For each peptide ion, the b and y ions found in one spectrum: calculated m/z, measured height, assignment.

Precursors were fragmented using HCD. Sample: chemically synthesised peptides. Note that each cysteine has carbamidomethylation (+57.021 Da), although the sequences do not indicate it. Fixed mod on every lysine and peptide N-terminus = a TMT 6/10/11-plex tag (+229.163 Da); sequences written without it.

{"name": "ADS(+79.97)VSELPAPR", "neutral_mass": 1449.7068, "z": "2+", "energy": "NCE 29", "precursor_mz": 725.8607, "ms2": [[175.12, 28, "y(1)+"], [272.17, 28, "y(2)+"], [301.21, 31, "b(1)+"], [416.23, 94, "b(2)+"], [440.26, 66, "y(4)+"], [553.35, 100, "y(5)+"], [682.39, 18, "y(6)+"], [769.42, 27, "y(7)+"], [868.49, 32, "y(8)+"], [898.38, 18, "b(6)+"], [1011.46, 25, "b(7)+"], [1035.49, 15, "y(9)+"]]}

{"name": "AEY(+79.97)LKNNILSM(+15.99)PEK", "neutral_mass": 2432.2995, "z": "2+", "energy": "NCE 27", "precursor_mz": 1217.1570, "ms2": [[301.21, 6, "b(1)+"], [376.28, 43, "y(1)+"], [430.25, 11, "b(2)+"], [602.37, 100, "y(3)+"], [673.28, 3, "b(3)+"], [749.41, 18, "y(4)+"], [786.36, 8, "b(4)+"], [836.44, 29, "y(5)+"], [916.48, 5, "b(11)++"], [949.52, 14, "y(6)+"], [1002.54, 5, "y(12)++"], [1029.52, 9, "b(13)++"], [1067.06, 6, "y(13)++"], [1143.62, 5, "b(5)+"], [1176.65, 46, "y(8)+"], [1257.66, 7, "b(6)+"], [1371.71, 5, "b(7)+"], [1484.79, 7, "b(8)+"], [1597.88, 9, "b(9)+"]]}

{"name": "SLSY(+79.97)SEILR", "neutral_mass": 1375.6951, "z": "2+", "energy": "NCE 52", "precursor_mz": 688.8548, "ms2": [[175.12, 100, "y(1)+"], [288.20, 19, "y(2)+"], [317.20, 54, "b(1)+"], [401.29, 13, "y(3)+"], [430.29, 35, "b(2)+"], [517.32, 40, "b(3)+"], [530.33, 2, "y(4)+"], [617.36, 3, "y(5)+"], [760.35, 5, "b(4)+"], [847.38, 4, "b(5)+"], [976.42, 3, "b(6)+"]]}

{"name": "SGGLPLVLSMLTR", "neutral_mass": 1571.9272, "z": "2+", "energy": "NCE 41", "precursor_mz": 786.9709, "ms2": [[175.12, 61, "y(1)+"], [276.17, 10, "y(2)+"], [317.20, 22, "b(1)+"], [374.22, 11, "b(2)+"], [389.25, 6, "y(3)+"], [431.25, 76, "b(3)+"], [520.29, 9, "y(4)+"], [544.33, 100, "b(4)+"], [607.32, 10, "y(5)+"], [641.38, 18, "b(5)+"], [720.41, 15, "y(6)+"], [754.47, 90, "b(6)+"], [819.48, 9, "y(7)+"], [853.53, 48, "b(7)+"], [932.56, 5, "y(8)+"], [966.62, 6, "b(8)+"], [1029.61, 62, "y(9)+"], [1053.65, 9, "b(9)+"], [1142.70, 7, "y(10)+"], [1184.69, 4, "b(10)+"], [1199.72, 5, "y(11)+"], [1256.74, 17, "y(12)+"], [1398.82, 9, "b(12)+"]]}

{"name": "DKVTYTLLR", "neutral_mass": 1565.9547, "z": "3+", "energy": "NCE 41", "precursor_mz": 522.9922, "ms2": [[175.12, 100, "y(1)+"], [288.20, 8, "y(2)+"], [345.20, 27, "b(1)+"], [351.73, 15, "b(2)++"], [401.27, 19, "b(3)++"], [451.79, 45, "b(4)++"], [502.33, 10, "y(4)+"], [533.32, 51, "b(5)++"], [583.84, 75, "b(6)++"], [611.89, 25, "y(8)++"], [640.39, 17, "b(7)++"], [665.40, 12, "y(5)+"], [702.46, 2, "b(2)+"], [766.45, 18, "y(6)+"], [801.52, 2, "b(3)+"], [865.51, 13, "y(7)+"], [902.57, 2, "b(4)+"], [1065.63, 12, "b(5)+"], [1166.68, 5, "b(6)+"]]}